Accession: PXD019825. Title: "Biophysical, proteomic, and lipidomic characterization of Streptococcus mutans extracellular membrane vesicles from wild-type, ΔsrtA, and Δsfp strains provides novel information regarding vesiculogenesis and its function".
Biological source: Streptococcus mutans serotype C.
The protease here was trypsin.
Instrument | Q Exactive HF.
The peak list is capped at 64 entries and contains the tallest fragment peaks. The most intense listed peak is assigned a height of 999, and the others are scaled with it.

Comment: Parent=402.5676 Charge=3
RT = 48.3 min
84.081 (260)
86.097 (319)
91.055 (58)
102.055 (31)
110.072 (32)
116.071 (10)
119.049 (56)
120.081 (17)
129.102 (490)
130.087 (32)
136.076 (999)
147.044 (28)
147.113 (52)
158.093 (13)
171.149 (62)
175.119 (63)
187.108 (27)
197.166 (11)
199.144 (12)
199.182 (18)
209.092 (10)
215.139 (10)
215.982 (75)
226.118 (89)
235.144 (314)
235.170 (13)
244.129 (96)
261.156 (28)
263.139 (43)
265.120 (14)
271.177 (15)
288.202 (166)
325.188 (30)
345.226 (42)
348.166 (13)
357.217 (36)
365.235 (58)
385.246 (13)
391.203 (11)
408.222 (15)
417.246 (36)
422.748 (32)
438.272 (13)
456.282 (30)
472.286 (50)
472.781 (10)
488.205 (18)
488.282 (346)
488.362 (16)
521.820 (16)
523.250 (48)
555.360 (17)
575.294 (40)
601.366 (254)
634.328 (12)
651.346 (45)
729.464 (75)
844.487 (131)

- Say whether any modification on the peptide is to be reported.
  None.

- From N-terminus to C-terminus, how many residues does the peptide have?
  10 residues.

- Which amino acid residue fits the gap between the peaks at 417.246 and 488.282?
  The gap equals 71.036 and corresponds to alanine (A), which has a residue mass of 71.037.

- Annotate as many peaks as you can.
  [(175.119, "y1"), (288.202, "y2"), (417.246, "y3"), (488.282, "y4"), (601.366, "y5"), (729.464, "y6"), (365.235, "y6^2"), (844.487, "y7"), (422.748, "y7^2"), (472.286, "y8^2"), (521.820, "y9^2"), (263.139, "b2"), (158.093, "y1-17"), (271.177, "y2-17"), (235.144, "a2"), (171.149, "internal VV-28"), (199.144, "internal VV"), (244.129, "internal DK"), (456.282, "internal VDKI"), (84.081, "K-17 immonium"), (86.097, "L/I immonium"), (102.055, "E immonium"), (136.076, "Y immonium")]

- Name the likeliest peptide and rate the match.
  YVVDKIAELR (almost certain)

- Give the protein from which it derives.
  TatD family hydrolase (IGS65_006160, A0AAX1K0P8), residues 226 to 235.

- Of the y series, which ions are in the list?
  y1, y2, y3, y4, y5, y6, y7, y8 and y9.

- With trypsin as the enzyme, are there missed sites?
  1, on the C-terminal side of K5.